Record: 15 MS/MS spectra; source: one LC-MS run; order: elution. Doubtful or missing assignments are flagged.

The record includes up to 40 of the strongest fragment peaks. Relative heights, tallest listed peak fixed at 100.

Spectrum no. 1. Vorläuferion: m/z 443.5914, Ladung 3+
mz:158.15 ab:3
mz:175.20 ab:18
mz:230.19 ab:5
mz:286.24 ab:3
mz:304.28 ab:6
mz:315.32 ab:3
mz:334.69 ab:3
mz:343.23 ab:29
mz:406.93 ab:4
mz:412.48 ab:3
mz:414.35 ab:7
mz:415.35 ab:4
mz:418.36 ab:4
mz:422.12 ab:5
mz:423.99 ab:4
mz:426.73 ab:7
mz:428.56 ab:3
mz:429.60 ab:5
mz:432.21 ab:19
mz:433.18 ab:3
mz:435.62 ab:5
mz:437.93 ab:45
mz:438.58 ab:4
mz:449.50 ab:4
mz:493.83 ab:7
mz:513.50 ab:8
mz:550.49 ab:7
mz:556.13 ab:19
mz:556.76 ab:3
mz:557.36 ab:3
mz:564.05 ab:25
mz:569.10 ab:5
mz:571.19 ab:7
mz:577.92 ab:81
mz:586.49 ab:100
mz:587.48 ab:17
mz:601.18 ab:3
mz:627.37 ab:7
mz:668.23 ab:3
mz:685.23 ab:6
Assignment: (+229.16)-LVNANRQER
Reliability: highly likely, 85%
PTMs: a TMT 6/10/11-plex tag on the N-terminus
Molecular formula: C52[13C]4H98N19[15N]O17
Calculated mass: 1327.7523 Da
Precursor mass error: +0.0 ppm
Intensity explained: 50%
Precursor neutral mass: 1327.752 Da
Order taken from the database: V2-N3, N5-R6
Assigned peaks: y1 175.20, y2 304.28, a1 315.32, b1 343.23, y3 432.21, y3 M+1 433.18, precursor-H2O³⁺ 437.93, b6²⁺ 449.50, y8²⁺ 493.83, b7²⁺ 513.50, b3 556.13, b8²⁺ 577.92, b4 627.37

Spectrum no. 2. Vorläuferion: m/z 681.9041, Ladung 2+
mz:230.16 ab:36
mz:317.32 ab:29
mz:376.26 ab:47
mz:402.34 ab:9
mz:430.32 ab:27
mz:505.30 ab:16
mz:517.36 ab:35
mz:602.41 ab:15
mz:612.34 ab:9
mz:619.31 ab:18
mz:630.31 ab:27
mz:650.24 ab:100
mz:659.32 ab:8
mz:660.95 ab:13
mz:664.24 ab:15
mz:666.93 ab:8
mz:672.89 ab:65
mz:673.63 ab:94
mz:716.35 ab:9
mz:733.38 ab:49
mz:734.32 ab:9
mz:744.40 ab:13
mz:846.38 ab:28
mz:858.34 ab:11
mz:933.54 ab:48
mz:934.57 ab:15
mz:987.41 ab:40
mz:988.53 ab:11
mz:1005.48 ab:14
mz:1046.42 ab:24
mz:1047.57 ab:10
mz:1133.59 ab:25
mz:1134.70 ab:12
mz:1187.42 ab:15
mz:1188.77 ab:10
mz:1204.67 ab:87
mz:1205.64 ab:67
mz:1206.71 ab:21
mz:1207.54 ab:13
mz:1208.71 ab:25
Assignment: (+229.16)-SLSINNEK(+229.16)
Reliability: almost certain, 99%
PTMs: a TMT 6/10/11-plex tag on the N-terminus and a TMT 6/10/11-plex tag on K8
Molecular formula: C53[13C]8H105N13[15N]2O19
Calculated mass: 1361.7920 Da
Precursor mass error: +1.2 ppm
Intensity explained: 50%
Precursor neutral mass: 1361.794 Da
Order taken from the database: none
Assigned peaks: b1 317.32, y1 376.26, a2 402.34, b2 430.32, y2 505.30, b3 517.36, y3-NH3 or a4 602.41, b4-H2O 612.34, y3 619.31, b4 630.31, precursor-H2O²⁺ 672.89, y4-NH3 or a5 716.35, y4 733.38, y4 M+1 734.32, b5 744.40, y5 846.38, b6 858.34, y6 933.54, y6 M+1 934.57, b7 987.41, b7 M+1 988.53, y7 1046.42, y7 M+1 1047.57

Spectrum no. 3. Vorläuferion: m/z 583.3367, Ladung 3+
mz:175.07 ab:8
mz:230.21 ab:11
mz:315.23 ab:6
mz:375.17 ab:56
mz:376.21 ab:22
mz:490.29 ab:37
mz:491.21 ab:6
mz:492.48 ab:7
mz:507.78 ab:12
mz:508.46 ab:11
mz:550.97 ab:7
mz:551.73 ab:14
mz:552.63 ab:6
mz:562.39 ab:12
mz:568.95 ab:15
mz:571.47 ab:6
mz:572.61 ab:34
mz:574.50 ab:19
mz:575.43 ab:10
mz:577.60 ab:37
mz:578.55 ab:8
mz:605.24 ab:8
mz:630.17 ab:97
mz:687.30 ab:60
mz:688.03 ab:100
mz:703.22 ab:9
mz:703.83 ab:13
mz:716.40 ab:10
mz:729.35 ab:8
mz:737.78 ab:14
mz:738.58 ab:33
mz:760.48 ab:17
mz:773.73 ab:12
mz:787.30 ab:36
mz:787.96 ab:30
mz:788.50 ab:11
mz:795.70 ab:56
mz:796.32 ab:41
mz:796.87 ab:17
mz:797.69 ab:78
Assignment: (+229.16)-INSLK(+229.16)EDDTVR
Reliability: highly likely, 90%
PTMs: a TMT 6/10/11-plex tag on the N-terminus and a TMT 6/10/11-plex tag on K5
Molecular formula: C69[13C]8H132N18[15N]2O25
Calculated mass: 1746.9882 Da
Precursor mass error: +0.1 ppm
Intensity explained: 43%
Precursor neutral mass: 1746.988 Da
Order taken from the database: N2-K5
Assigned peaks: y1 175.07, a1 315.23, y3 375.17, y4 490.29, y4 M+1 491.21, b5²⁺ 507.78, b6²⁺ 572.61, precursor-H2O³⁺ 577.60, y5 605.24, b7²⁺ 630.17, b8²⁺ 687.30, y10²⁺ 703.83, b9²⁺ 737.78, b10²⁺ 787.30

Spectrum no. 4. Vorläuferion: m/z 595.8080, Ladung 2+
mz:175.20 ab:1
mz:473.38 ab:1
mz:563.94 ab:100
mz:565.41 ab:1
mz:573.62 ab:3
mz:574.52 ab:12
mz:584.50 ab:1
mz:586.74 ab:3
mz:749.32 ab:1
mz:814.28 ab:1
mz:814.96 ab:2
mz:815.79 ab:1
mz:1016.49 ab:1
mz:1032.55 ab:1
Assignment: (+229.16)-M(+15.99)YSFLER
Reliability: about even, 45%
Precursor neutral mass: 1189.601 Da
Assigned peaks: y4 563.94, precursor-H2O²⁺ 586.74, b6 1016.49

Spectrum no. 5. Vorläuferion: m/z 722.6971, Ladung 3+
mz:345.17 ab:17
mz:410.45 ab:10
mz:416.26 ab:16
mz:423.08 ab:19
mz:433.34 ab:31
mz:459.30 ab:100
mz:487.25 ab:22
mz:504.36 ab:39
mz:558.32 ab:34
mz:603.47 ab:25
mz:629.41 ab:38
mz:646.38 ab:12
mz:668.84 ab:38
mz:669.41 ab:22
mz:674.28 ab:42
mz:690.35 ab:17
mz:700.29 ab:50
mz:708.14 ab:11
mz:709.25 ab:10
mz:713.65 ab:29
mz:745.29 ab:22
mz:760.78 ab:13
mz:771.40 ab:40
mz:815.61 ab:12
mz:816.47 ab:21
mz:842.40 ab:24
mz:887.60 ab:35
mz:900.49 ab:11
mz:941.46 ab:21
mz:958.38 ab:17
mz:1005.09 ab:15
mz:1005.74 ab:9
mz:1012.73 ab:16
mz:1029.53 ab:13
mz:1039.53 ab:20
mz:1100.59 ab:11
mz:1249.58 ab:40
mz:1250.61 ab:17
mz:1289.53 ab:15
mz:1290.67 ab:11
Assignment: (+229.16)-TWERDPIGSGEATNFTR
Reliability: about even, 55%
Precursor neutral mass: 2165.069 Da
Assigned peaks: y3 423.08, b5²⁺ 459.30, b3 646.38, y14²⁺ 760.78, b13²⁺ 815.61, y15-H2O²⁺ 816.47, b5-NH3 900.49, y10 1039.53, y12 1249.58, y12 M+1 1250.61

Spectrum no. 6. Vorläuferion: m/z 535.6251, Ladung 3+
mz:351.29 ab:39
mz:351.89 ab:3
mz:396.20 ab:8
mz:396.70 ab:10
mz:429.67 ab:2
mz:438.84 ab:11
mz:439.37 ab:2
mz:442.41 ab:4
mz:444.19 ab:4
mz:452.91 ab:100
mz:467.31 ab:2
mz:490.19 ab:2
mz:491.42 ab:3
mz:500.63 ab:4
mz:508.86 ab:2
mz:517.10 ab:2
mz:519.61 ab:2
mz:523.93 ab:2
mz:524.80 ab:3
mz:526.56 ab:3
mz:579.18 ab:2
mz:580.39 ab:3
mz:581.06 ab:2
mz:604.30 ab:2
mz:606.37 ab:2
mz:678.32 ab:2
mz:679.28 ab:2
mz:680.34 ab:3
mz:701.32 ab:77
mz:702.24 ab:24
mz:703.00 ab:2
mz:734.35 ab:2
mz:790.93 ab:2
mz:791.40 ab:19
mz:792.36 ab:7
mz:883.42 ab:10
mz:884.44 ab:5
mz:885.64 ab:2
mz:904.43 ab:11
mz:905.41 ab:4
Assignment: (+229.16)-ASAFQGIPADAATR
Reliability: highly likely, 85%
PTMs: a TMT 6/10/11-plex tag on the N-terminus
Molecular formula: C67[13C]4H114N19[15N]O22
Calculated mass: 1603.8521 Da
Precursor mass error: +0.8 ppm
Intensity explained: 72%
Precursor neutral mass: 1603.853 Da
Order taken from the database: A1-G6, P8-R14
Assigned peaks: y7²⁺ 351.29, b7²⁺ 452.91, y7 701.32, y7 M+1 702.24, b6 791.40, b6 M+1 792.36, b7 904.43, b7 M+1 905.41

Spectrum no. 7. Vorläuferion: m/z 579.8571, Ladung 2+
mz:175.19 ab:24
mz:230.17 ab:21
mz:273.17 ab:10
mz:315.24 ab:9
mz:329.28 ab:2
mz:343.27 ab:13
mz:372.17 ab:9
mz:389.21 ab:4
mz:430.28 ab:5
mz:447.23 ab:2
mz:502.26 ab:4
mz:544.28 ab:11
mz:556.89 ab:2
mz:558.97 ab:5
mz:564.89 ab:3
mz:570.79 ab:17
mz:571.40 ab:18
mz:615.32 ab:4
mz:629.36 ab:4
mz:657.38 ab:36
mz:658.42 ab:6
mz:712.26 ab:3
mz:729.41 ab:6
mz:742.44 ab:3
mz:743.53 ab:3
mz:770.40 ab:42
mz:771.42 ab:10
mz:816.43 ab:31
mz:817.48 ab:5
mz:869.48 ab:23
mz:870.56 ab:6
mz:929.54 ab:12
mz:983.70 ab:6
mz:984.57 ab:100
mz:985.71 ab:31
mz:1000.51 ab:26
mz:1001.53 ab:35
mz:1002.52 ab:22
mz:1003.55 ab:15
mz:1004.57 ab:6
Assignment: (+229.16)-LSNLIVDR
Reliability: almost certain, 99%
PTMs: a TMT 6/10/11-plex tag on the N-terminus
Molecular formula: C48[13C]4H92N13[15N]O15
Calculated mass: 1157.6971 Da
Precursor mass error: +2.2 ppm
Intensity explained: 69%
Precursor neutral mass: 1157.700 Da
Order taken from the database: none
Assigned peaks: y1 175.19, y2-NH3 273.17, a1 315.24, b1 343.27, y3-NH3 372.17, y3 389.21, b2 430.28, y4 502.26, b3 544.28, precursor-H2O²⁺ 570.79, y5 615.32, a4 629.36, b4 657.38, b4 M+1 658.42, y6 729.41, a5 742.44, b5 770.40, b5 M+1 771.42, y7 816.43, y7 M+1 817.48, b6 869.48, b6 M+1 870.56, b7 984.57, b7 M+1 985.71

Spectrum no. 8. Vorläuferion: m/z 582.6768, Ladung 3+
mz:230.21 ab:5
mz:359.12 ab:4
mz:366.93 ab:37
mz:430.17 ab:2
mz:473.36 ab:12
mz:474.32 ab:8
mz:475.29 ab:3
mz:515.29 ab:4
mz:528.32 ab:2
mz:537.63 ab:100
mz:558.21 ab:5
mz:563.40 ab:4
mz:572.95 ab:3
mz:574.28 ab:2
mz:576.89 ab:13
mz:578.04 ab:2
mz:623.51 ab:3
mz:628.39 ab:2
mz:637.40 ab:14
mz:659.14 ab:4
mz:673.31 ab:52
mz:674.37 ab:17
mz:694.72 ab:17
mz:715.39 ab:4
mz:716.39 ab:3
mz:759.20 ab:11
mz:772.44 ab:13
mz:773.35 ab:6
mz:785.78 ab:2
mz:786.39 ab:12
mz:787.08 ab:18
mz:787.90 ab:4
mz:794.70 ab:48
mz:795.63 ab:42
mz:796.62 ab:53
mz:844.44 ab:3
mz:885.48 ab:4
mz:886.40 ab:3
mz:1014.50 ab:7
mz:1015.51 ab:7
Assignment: (+229.16)-EAQDVLESLK(+229.16)R
Reliability: almost certain, 98%
PTMs: a TMT 6/10/11-plex tag on the N-terminus and a TMT 6/10/11-plex tag on K10
Molecular formula: C70[13C]8H134N18[15N]2O24
Calculated mass: 1745.0089 Da
Precursor mass error: -0.2 ppm
Intensity explained: 56%
Precursor neutral mass: 1745.009 Da
Order taken from the database: S8-K10
Assigned peaks: b1 359.12, y4²⁺ 366.93, b2 430.17, y2-NH3 515.29, y7-H2O²⁺ 528.32, y7²⁺ 537.63, b3 558.21, precursor-H2O³⁺ 576.89, y3-NH3 628.39, y9²⁺ 659.14, b4 673.31, b4 M+1 674.37, y10²⁺ 694.72, y4-NH3 715.39, y4-NH3 M+1 716.39, b5 772.44, b5 M+1 773.35, b10²⁺ 786.39, y5-NH3 844.44, b6 885.48, b7 1014.50

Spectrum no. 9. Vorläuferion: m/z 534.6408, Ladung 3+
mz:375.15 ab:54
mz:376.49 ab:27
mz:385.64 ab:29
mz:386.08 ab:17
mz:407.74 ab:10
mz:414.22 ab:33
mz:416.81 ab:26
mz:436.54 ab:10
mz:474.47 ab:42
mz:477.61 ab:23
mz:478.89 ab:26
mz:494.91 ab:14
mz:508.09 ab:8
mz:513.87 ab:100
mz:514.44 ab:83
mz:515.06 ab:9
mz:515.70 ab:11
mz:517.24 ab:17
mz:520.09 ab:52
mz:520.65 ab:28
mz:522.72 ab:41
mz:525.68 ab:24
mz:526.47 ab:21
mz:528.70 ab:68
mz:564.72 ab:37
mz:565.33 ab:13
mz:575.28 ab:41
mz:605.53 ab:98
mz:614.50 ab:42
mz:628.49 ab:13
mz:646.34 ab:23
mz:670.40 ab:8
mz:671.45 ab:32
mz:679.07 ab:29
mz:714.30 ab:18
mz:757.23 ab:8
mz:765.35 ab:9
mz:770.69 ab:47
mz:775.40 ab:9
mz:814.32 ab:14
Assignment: (+229.16)-ISAIGVGEATVEAR
Reliability: almost certain, 99%
PTMs: a TMT 6/10/11-plex tag on the N-terminus
Molecular formula: C66[13C]4H121N18[15N]O23
Calculated mass: 1600.8987 Da
Precursor mass error: +1.2 ppm
Intensity explained: 58%
Precursor neutral mass: 1600.901 Da
Order taken from the database: I1-I4, A13-R14
Assigned peaks: y3 375.15, b7²⁺ 414.22, y8²⁺ 416.81, y4 474.47, b8²⁺ 478.89, y10²⁺ 494.91, b9²⁺ 514.44, precursor-H2O³⁺ 528.70, b10²⁺ 564.72, y5 575.28, b11-H2O²⁺ 605.53, b4 or b11²⁺ 614.50, y6 646.34, b5 671.45, b12²⁺ 679.07, b6 770.69, y7 775.40

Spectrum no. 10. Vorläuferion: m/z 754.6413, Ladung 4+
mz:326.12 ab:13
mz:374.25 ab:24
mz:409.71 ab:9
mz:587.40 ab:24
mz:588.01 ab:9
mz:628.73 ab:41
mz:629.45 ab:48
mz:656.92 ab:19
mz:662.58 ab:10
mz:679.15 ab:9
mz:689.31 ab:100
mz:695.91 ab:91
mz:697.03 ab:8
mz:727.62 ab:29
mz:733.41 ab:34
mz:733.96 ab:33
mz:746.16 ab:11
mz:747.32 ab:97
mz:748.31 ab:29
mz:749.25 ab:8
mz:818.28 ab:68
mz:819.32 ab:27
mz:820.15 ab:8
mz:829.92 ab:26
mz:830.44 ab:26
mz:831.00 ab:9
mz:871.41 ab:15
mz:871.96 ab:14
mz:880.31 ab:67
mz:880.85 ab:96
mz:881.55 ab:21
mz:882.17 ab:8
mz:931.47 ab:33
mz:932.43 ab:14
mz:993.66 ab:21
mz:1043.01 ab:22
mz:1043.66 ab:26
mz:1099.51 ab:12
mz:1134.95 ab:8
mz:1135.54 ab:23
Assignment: no reliable match
Precursor neutral mass: 3014.536 Da

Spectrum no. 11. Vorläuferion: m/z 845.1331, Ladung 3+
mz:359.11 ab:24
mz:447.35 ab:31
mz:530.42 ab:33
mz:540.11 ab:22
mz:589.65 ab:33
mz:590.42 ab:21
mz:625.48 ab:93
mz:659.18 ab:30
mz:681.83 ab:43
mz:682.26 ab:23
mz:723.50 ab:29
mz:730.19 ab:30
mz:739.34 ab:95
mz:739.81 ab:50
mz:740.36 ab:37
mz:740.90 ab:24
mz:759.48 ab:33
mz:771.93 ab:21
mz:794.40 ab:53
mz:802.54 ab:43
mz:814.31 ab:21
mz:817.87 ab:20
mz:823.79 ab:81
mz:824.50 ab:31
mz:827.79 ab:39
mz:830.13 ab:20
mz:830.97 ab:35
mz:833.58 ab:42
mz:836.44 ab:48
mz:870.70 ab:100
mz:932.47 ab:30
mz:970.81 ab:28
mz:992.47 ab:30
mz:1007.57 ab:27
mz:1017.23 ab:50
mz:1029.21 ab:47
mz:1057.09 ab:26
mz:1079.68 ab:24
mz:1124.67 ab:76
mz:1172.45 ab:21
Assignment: (+229.16)-EK(+229.16)LSYVALDFDAEM(+15.99)AK(+229.16)
Reliability: about even, 50%
Other possibilities: (+229.16)-EK(+229.16)LSYVAIDFDAEM(+15.99)AK(+229.16) (about even, 50%)
Precursor neutral mass: 2532.377 Da
Assigned peaks (first sequence): b1 or b2²⁺ 359.11, y2 447.35, b7²⁺ 625.48, b8²⁺ 681.83, y4 723.50, b9²⁺ 739.34, y5 794.40, b11²⁺ 870.70, b13²⁺ 970.81, b5 or b15²⁺ 1079.68

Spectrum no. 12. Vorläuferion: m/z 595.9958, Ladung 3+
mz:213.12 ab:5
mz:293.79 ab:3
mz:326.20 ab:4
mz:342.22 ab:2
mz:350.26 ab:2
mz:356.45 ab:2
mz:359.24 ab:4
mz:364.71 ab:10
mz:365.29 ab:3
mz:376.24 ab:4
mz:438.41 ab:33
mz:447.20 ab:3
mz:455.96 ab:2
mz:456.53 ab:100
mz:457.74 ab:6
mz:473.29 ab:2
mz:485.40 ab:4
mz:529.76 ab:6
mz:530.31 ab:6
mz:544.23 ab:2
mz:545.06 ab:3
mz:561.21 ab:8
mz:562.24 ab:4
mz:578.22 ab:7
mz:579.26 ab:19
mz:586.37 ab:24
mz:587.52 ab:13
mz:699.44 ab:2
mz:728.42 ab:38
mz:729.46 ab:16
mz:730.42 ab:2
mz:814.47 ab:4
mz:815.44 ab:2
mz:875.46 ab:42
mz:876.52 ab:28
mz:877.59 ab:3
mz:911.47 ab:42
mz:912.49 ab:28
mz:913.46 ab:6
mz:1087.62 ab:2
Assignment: (+229.16)-ALANEFPDLPVQSR
Reliability: highly likely, 90%
PTMs: a TMT 6/10/11-plex tag on the N-terminus
Molecular formula: C77[13C]4H129N20[15N]O24
Calculated mass: 1784.9624 Da
Precursor mass error: +1.8 ppm
Intensity explained: 77%
Precursor neutral mass: 1784.966 Da
Order taken from the database: A1-A3, N4-E5, P10-R14
Assigned peaks: y5²⁺ 293.79, b5²⁺ 364.71, b6²⁺ 438.41, y8²⁺ 456.53, b3 485.40, y9²⁺ 529.76, y5 586.37, y6 699.44, b5 728.42, b5 M+1 729.46, y7 814.47, y7 M+1 815.44, b6 875.46, b6 M+1 876.52, y8 911.47, y8 M+1 912.49, b8 1087.62

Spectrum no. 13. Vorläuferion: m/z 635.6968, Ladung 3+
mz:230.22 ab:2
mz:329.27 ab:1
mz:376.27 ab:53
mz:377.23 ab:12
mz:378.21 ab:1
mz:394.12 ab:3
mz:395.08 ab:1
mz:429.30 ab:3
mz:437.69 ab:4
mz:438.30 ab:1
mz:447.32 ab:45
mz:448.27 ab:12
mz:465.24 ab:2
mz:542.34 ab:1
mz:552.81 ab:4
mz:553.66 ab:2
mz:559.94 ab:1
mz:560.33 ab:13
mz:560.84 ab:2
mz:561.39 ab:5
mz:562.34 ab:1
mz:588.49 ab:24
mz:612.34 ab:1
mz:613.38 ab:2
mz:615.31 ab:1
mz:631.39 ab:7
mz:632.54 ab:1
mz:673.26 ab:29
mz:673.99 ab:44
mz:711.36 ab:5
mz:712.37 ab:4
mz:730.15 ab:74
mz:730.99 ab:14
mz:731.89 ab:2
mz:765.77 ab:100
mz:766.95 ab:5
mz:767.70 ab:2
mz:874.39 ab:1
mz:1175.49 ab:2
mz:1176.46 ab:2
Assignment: no reliable match
Precursor neutral mass: 1904.069 Da

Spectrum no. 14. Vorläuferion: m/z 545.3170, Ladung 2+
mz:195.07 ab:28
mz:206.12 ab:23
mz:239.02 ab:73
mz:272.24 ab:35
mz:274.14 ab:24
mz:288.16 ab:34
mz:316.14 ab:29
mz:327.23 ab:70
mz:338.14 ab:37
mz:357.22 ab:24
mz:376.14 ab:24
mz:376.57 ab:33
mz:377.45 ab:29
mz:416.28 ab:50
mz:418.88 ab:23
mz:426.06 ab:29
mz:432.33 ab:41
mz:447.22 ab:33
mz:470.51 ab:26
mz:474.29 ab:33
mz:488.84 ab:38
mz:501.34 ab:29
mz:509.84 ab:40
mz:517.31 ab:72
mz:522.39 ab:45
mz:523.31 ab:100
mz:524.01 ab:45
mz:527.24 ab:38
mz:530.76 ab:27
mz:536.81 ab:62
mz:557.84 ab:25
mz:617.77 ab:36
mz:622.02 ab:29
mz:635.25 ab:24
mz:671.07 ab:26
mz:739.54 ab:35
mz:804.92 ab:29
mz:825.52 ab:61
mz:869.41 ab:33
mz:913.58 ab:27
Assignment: none found
Precursor neutral mass: 1088.619 Da

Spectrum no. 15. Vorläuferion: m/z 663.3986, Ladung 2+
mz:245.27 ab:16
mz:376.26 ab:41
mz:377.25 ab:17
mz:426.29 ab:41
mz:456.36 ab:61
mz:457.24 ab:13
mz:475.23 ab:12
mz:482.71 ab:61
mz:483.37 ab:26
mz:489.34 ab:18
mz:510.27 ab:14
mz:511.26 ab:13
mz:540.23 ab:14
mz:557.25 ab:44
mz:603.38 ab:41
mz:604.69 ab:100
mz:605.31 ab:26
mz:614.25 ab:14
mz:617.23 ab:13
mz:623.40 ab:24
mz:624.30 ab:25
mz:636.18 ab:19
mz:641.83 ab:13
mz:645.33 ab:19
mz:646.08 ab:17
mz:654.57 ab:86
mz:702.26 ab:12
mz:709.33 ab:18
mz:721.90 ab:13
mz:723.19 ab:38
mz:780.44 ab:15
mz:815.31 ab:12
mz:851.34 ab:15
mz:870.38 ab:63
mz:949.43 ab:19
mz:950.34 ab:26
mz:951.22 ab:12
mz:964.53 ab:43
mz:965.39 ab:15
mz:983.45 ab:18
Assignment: (+229.16)-ILPGVAALDEV
Reliability: highly likely, 90%
PTMs: a TMT 6/10/11-plex tag on the N-terminus
Molecular formula: C58[13C]4H105N12[15N]O18
Calculated mass: 1324.7805 Da
Precursor mass error: +1.6 ppm
Intensity explained: 34%
Precursor neutral mass: 1324.783 Da
Order taken from the database: P3-V5, D9-V11
Assigned peaks: b2 456.36, b2 M+1 457.24, y4 475.23, y6 617.23, precursor-H2O²⁺ 654.57, b5 709.33, b6 780.44, b7 851.34, y9 870.38, b8 964.53, b8 M+1 965.39, y10 983.45

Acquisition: The specimen is from Paulinella chromatophora. Recorded for this sample: material: cells; channels: 10 differential centrifugation fractions plus whole cell lysate. The sample was digested using trypsin. Fragmentation was carried out by CID, with Orbitrap Fusion Lumos as the instrument. Low-resolution MS/MS; allow 0.5 m/z on fragment masses.